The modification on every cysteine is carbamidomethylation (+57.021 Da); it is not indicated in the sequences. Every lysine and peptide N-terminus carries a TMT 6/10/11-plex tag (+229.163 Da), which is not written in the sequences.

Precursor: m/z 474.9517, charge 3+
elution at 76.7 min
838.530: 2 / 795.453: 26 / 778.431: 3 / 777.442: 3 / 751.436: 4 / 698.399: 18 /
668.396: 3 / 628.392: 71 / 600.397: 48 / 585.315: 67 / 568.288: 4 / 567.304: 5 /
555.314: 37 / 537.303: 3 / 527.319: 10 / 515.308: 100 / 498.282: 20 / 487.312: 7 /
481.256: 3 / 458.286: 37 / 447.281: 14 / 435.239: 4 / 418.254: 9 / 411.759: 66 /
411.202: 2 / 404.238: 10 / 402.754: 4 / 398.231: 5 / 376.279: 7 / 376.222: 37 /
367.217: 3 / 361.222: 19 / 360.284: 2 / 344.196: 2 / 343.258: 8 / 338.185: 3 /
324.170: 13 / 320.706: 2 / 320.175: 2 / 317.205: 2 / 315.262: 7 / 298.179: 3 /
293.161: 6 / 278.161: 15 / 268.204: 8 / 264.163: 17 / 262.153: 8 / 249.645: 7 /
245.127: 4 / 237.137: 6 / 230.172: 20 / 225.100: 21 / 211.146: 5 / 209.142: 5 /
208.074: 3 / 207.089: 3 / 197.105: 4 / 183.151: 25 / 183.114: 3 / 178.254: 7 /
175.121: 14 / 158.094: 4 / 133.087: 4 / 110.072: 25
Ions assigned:
515.31 b3
628.39 b4
585.32 y5
600.40 a4
458.29 b2
795.45 y7
110.07 immonium H
183.15 int IP-CO
225.10 int SH
230.17 whole tag
498.28 y4
361.22 y3
698.40 y6
175.12 y1
324.17 int SHV
343.26 b1
262.15 y2
249.65 y4++
315.26 a1
487.31 a3
237.14 int HV
293.16 y5++
211.15 int IP
398.23 y7++
567.30 y5-H2O
209.14 int HV-CO
435.24 int PISH
245.13 y2-NH3
158.09 y1-NH3
197.11 int SH-CO
568.29 y5-NH3
338.19 int ISH
481.26 y4-NH3
298.18 int PIS
777.44 y7-H2O
207.09 int SH-H2O
778.43 y7-NH3
320.18 int ISH-H2O
344.20 y3-NH3
411.20 int SHVS
838.53 b6
Possible sequences:
- IDGIPISHVSR, near certain, 99%
Modifications: only the fixed ones | Error: +9.8 ppm | Bond coverage: 10 of 10 | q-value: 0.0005 | Source protein: ABC transporter related (Dhaf_2358, B8FTF4) | Taxon: Desulfitobacterium hafniense | Neutral mass: 1421.833 Da | Residues the ladder does not order: none

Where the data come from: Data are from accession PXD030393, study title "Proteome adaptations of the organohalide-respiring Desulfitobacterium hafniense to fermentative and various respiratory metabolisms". Source species: Desulfitobacterium hafniense DCB-2. Sample conditions: strain: DCB-2; material: cells; extract: OFF-Gel peptide fraction; fraction: 09. The digesting enzyme was trypsin. Tandem mass spectra were obtained on Orbitrap Fusion Lumos by means of HCD fragmentation.